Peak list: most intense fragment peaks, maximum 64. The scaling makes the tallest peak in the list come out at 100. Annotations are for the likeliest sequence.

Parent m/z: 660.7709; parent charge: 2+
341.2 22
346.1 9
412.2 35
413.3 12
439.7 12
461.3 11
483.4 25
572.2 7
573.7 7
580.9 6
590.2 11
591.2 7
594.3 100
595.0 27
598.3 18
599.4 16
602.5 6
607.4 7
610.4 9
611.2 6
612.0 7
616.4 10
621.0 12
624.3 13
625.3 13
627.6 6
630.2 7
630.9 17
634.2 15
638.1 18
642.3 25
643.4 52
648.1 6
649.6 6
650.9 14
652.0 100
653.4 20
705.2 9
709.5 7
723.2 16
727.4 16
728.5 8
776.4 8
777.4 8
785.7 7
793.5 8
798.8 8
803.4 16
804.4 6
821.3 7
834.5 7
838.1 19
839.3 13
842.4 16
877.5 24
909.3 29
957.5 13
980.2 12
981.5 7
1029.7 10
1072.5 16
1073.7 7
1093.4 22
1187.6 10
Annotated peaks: 341.2 [b3+]; 346.1 [y3-H2O+]; 412.2 [b4+]; 413.3 [b4+ iso1]; 483.4 [b5+]; 594.3 [y5+]; 598.3 [b6+]; 652.0 [parent-H2O++]; 705.2 [y6-H2O+]; 709.5 [b7-H2O+]; 723.2 [y6+]; 727.4 [b7+]; 728.5 [b7+ iso1]; 838.1 [y7+]; 842.4 [b8+]; 909.3 [y8+]; 957.5 [b9+]; 980.2 [y9+]; 1072.5 [b10+]; 1073.7 [b10+ iso1]; 1093.4 [y10+]; 1187.6 [b11+]
Proposed sequence: VKLAADEDDDDD 99%
Mods: none
Formula: C52H81N13O27
Precursor error: -7.0 ppm
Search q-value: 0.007
Protein match: Nucleophosmin (NPM1, P06748)
Residues: 156-167
Specificity: one end was not made by the enzyme

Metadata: Origin (species): Homo sapiens. The proteins had been digested by trypsin. Spectra were recorded on LTQ Orbitrap Velos using CID fragmentation. MS2 resolution: low (0.5 m/z tolerance).